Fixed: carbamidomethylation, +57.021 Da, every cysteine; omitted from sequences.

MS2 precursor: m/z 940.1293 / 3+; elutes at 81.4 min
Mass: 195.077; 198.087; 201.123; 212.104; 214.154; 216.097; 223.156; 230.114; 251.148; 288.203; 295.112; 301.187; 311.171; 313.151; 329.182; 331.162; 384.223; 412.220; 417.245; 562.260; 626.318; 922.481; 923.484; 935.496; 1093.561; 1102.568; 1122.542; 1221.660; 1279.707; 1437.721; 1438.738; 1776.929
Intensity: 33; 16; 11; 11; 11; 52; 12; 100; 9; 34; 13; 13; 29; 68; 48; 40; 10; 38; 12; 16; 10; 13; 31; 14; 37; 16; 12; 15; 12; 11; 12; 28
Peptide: TQTVFM(+15.99)GDFPLQTDKGTFIINGSER (90%)
Modifications: oxidation on M6
Chemical formula: C124H192N32O41S
Precursor mass error: +0.6 ppm
Matched intensity: 63%
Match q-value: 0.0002
Neutral mass: 2817.366 Da
Stretches of unproven order: T1-Q2, V4-D14, G16-T17, F18-I20, N21-R25
Fragment ions: TV internal = 201.123, b2-H2O = 212.104, y4-NH3 2+ = 216.097, b2 = 230.114, FM(+15.99) internal = 295.112, QTV-H2O internal = 311.171, b3-H2O = 313.151, QTV internal = 329.182, b3 = 331.162, b4-H2O = 412.220, y5 = 562.260, y8 = 935.496, y10 = 1093.561, y11 = 1221.660

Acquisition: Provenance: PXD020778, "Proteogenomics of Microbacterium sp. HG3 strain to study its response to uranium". The sample was obtained from Microbacterium sp. The sample: strain: HG3. Protease used: trypsin. The mass spectrometer was Q Exactive HF.